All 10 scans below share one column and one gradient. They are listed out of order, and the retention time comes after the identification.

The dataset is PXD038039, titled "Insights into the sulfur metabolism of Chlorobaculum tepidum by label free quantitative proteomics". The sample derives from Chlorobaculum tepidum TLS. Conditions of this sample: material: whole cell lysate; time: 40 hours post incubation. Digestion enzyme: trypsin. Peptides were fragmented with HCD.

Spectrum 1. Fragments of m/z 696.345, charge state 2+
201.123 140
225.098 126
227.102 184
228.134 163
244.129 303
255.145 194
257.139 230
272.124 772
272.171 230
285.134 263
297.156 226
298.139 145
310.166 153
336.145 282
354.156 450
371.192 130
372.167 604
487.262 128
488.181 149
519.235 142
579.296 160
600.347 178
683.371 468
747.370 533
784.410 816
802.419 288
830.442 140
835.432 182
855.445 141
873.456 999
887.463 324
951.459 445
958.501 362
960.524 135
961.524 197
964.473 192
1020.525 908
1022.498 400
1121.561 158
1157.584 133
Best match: FSHFAW(+15.99)LNTPR - highly likely
Peak labels:
| m/z | ion |
|---|---|
| 225.098 | SH internal |
| 228.134 | LN internal |
| 255.145 | y2-NH3 |
| 257.139 | HF-CO internal |
| 272.171 | y2 |
| 285.134 | HF internal |
| 354.156 | b3-H2O |
| 372.167 | b3 |
| 487.262 | y4 |
| 519.235 | b4 |
| 579.296 | y9 2+ |
| 600.347 | y5 |
| 784.410 | y6-H2O |
| 802.419 | y6 |
| 855.445 | y7-H2O |
| 873.456 | y7 |
| 1020.525 | y8 |
| 1157.584 | y9 |
RT (min): 109.0

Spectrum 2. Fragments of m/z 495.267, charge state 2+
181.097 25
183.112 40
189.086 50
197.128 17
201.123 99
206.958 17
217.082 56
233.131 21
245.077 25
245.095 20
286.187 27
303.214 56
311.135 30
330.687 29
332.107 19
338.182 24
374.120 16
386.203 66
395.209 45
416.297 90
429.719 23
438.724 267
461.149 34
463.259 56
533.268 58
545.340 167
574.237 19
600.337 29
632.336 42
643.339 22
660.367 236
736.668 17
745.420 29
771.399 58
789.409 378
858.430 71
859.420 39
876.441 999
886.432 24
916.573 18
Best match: ISEDELKR - almost certain
Peak labels:
| m/z | ion |
|---|---|
| 183.112 | b2-H2O |
| 189.086 | SE-CO internal |
| 201.123 | b2 |
| 217.082 | SE internal |
| 245.077 | ED internal |
| 286.187 | y2-NH3 |
| 303.214 | y2 |
| 330.687 | y5 2+ |
| 332.107 | SED internal |
| 374.120 | EDE internal |
| 386.203 | y6-H2O 2+ |
| 395.209 | y6 2+ |
| 416.297 | y3 |
| 429.719 | y7-H2O 2+ |
| 438.724 | y7 2+ |
| 461.149 | SEDE internal |
| 545.340 | y4 |
| 574.237 | b5 |
| 643.339 | y5-NH3 |
| 660.367 | y5 |
| 771.399 | y6-H2O |
| 789.409 | y6 |
| 858.430 | y7-H2O |
| 859.420 | y7-NH3 |
| 876.441 | y7 |
RT (min): 61.3

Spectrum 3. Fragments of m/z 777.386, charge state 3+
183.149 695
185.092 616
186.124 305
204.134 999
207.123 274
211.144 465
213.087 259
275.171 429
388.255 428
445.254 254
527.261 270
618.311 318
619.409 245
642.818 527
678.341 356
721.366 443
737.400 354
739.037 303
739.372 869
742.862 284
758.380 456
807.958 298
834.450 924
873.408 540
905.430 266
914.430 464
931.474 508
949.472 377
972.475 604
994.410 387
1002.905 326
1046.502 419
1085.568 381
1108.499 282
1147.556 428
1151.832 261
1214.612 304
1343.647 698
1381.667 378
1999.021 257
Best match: DPPLHEFLPHTDAEIDDLAGK - highly likely
Peak labels:
| m/z | ion |
|---|---|
| 183.149 | PL-CO internal |
| 185.092 | a2 |
| 186.124 | y2-H2O |
| 204.134 | y2 |
| 211.144 | PL internal |
| 213.087 | b2 |
| 275.171 | y3 |
| 388.255 | y4 |
| 445.254 | PPLH internal |
| 527.261 | LHEF internal |
| 618.311 | y6 |
| 642.818 | b11 2+ |
| 721.366 | PPLHEF internal |
| 737.400 | PLHEFL internal |
| 739.037 | y20 3+ |
| 739.372 | y14-NH3 2+ |
| 905.430 | b16-H2O 2+ |
| 914.430 | b16 2+ |
| 931.474 | y9 |
| 949.472 | b8 |
| 1046.502 | y10 |
| 1147.556 | y11 |
| 1381.667 | y13 |
RT (min): 160.7

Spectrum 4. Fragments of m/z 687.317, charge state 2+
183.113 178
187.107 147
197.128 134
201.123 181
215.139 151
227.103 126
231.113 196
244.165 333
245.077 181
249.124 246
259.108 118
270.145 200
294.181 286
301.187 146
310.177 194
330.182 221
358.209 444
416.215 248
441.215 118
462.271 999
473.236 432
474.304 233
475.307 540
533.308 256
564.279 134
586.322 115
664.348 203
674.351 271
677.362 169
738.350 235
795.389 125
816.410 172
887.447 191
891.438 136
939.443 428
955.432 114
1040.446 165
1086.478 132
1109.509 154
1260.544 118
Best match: ISSM(+15.99)GSMMAPAFK - almost certain
Peak labels:
| m/z | ion |
|---|---|
| 183.113 | b2-H2O |
| 201.123 | b2 |
| 270.145 | b3-H2O |
| 294.181 | y2 |
| 462.271 | y4 |
| 533.308 | y5 |
| 664.348 | y6 |
| 795.389 | y7 |
| 939.443 | y9 |
| 1086.478 | y10 |
| 1109.509 | y11-CH4SO |
| 1260.544 | y12 |
RT (min): 99.0

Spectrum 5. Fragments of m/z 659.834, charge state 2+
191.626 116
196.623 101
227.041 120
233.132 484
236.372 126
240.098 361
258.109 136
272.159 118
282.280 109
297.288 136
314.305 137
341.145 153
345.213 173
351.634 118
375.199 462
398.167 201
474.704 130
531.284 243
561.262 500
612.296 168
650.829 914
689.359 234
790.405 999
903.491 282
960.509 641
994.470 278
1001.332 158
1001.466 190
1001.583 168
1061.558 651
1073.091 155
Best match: EQTGLTKADAER - almost certain
Peak labels:
| m/z | ion |
|---|---|
| 240.098 | b2-H2O |
| 258.109 | b2 |
| 272.159 | TGL internal |
| 341.145 | b3-H2O |
| 375.199 | y3 |
| 398.167 | b4-H2O |
| 531.284 | y10 2+ |
| 561.262 | y5 |
| 612.296 | b6-H2O |
| 650.829 | prec-H2O 2+ |
| 689.359 | y6 |
| 790.405 | y7 |
| 903.491 | y8 |
| 960.509 | y9 |
| 1061.558 | y10 |
RT (min): 51.3

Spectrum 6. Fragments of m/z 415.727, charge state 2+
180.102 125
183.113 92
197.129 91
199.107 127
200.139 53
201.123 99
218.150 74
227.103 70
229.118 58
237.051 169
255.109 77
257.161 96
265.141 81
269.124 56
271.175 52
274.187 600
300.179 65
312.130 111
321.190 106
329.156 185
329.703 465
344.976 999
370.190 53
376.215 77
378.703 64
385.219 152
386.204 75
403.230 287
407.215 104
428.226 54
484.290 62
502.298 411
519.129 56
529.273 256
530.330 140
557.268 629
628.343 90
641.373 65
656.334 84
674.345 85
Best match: GDRVEVR - almost certain
Peak labels:
| m/z | ion |
|---|---|
| 201.123 | VE-CO internal |
| 229.118 | VE internal |
| 257.161 | y2-NH3 |
| 274.187 | y2 |
| 312.130 | b3-NH3 |
| 321.190 | y5-NH3 2+ |
| 329.156 | b3 |
| 329.703 | y5 2+ |
| 378.703 | y6-NH3 2+ |
| 385.219 | y3-H2O |
| 386.204 | y3-NH3 |
| 403.230 | y3 |
| 407.215 | prec-NH3 2+ |
| 428.226 | b4 |
| 484.290 | y4-H2O |
| 502.298 | y4 |
| 529.273 | a5 |
| 557.268 | b5 |
| 628.343 | a6 |
| 641.373 | y5-NH3 |
| 656.334 | b6 |
RT (min): 58.5

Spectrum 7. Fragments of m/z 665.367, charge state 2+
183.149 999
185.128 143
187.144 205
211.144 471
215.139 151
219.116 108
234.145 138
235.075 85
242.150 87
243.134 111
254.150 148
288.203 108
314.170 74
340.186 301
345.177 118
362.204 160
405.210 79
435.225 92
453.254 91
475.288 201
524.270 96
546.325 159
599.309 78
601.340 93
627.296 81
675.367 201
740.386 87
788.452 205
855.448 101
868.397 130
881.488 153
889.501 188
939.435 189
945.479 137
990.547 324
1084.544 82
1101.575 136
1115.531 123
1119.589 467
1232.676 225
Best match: PLETTIEALQSK - almost certain
Peak labels:
| m/z | ion |
|---|---|
| 183.149 | a2 |
| 185.128 | AL internal |
| 187.144 | TI-CO internal |
| 211.144 | b2 |
| 215.139 | TI internal |
| 234.145 | y2 |
| 242.150 | LQ internal |
| 243.134 | LE internal |
| 314.170 | IEA internal |
| 340.186 | b3 |
| 345.177 | y3-NH3 |
| 362.204 | y3 |
| 475.288 | y4 |
| 524.270 | b5-H2O |
| 546.325 | y5 |
| 675.367 | y6 |
| 788.452 | y7 |
| 855.448 | b8 |
| 889.501 | y8 |
| 990.547 | y9 |
| 1101.575 | y10-H2O |
| 1119.589 | y10 |
| 1232.676 | y11 |
RT (min): 104.2

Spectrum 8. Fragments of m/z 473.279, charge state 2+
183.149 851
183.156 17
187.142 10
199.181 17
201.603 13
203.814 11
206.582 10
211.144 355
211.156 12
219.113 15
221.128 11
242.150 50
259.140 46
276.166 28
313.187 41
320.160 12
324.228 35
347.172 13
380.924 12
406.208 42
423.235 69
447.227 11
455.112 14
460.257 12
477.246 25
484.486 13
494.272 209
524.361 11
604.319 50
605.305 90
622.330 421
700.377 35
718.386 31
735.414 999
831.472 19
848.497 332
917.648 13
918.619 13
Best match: PIIQAFTR - almost certain
Peak labels:
| m/z | ion |
|---|---|
| 183.149 | a2 |
| 211.144 | b2 |
| 219.113 | AF internal |
| 242.150 | IQ internal |
| 259.140 | y2-NH3 |
| 276.166 | y2 |
| 313.187 | IQA internal |
| 320.160 | AFT internal |
| 324.228 | b3 |
| 347.172 | QAF internal |
| 406.208 | y3-NH3 |
| 423.235 | y3 |
| 460.257 | IQAF internal |
| 477.246 | y4-NH3 |
| 494.272 | y4 |
| 604.319 | y5-H2O |
| 605.305 | y5-NH3 |
| 622.330 | y5 |
| 718.386 | y6-NH3 |
| 735.414 | y6 |
| 831.472 | y7-NH3 |
| 848.497 | y7 |
RT (min): 194.4

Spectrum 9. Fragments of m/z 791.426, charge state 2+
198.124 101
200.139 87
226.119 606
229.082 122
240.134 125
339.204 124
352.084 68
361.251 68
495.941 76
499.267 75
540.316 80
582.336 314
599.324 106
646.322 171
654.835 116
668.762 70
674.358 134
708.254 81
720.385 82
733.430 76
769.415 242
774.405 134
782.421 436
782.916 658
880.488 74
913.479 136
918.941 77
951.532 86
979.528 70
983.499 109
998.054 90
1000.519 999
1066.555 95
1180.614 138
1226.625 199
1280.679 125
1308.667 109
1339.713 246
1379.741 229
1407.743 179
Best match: PQLSRPQTASNQVR - almost certain
Peak labels:
| m/z | ion |
|---|---|
| 198.124 | a2 |
| 226.119 | b2 |
| 339.204 | b3 |
| 499.267 | y4-NH3 |
| 582.336 | b5 |
| 646.322 | b12-NH3 2+ |
| 654.835 | b12 2+ |
| 674.358 | y6 |
| 782.421 | prec-H2O 2+ |
| 782.916 | prec-NH3 2+ |
| 951.532 | a9 |
| 979.528 | b9 |
| 983.499 | y9-NH3 |
| 1000.519 | y9 |
| 1066.555 | b10 |
| 1180.614 | b11 |
| 1226.625 | y11-NH3 |
| 1280.679 | a12 |
| 1308.667 | b12 |
| 1339.713 | y12-NH3 |
| 1379.741 | a13 |
| 1407.743 | b13 |
RT (min): 52.9

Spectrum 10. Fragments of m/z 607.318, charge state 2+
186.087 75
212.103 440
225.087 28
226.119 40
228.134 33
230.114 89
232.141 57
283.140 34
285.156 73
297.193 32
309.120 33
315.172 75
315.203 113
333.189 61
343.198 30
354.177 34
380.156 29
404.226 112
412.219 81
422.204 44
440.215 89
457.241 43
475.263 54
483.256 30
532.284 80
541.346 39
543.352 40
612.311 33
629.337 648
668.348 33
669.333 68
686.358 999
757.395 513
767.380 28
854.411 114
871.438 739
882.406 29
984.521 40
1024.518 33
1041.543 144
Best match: ATGLNAGPGAATGR - almost certain
Peak labels:
| m/z | ion |
|---|---|
| 186.087 | NA internal |
| 212.103 | b3-H2O |
| 226.119 | AGP internal |
| 228.134 | LN internal |
| 230.114 | b3 |
| 232.141 | y2 |
| 283.140 | AGPG internal |
| 285.156 | GLN internal |
| 315.172 | y7 2+ |
| 315.203 | a4 |
| 333.189 | y3 |
| 343.198 | b4 |
| 404.226 | y4 |
| 440.215 | b5-NH3 |
| 457.241 | b5 |
| 475.263 | y5 |
| 532.284 | y6 |
| 612.311 | y7-NH3 |
| 629.337 | y7 |
| 668.348 | y8-H2O |
| 669.333 | y8-NH3 |
| 686.358 | y8 |
| 757.395 | y9 |
| 854.411 | y10-NH3 |
| 871.438 | y10 |
| 984.521 | y11 |
| 1024.518 | y12-NH3 |
| 1041.543 | y12 |
RT (min): 90.4